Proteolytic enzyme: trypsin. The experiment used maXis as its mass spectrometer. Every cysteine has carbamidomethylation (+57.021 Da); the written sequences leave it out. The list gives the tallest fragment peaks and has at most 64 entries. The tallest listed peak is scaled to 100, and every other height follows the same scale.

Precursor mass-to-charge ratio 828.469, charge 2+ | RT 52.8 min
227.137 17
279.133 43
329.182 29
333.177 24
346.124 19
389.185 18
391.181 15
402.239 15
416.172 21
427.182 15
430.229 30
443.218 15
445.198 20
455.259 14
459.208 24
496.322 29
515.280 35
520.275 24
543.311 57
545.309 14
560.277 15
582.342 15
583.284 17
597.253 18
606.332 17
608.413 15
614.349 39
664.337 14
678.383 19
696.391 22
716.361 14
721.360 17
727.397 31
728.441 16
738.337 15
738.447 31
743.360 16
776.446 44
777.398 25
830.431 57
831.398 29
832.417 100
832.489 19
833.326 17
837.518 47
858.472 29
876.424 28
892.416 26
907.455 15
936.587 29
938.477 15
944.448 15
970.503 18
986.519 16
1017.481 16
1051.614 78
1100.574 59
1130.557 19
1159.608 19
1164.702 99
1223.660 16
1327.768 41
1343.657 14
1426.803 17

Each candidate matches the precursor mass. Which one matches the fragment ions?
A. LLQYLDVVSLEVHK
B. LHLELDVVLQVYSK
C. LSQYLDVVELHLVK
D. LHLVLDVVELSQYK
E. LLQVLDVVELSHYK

The peptide is LSQYLDVVELHLVK (C). Matching the b and y ions to the spectrum gives 0 for A, 1 for B, 8 for C, 0 for D and 0 for E.

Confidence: 99%
Matched peaks: y4+ at 496.32 | y6+ at 738.45 | y7+ at 837.52 | y8+ at 936.59 | y9+ at 1051.61 | y10+ at 1164.70 | y11+ at 1327.77 | b3+ at 329.18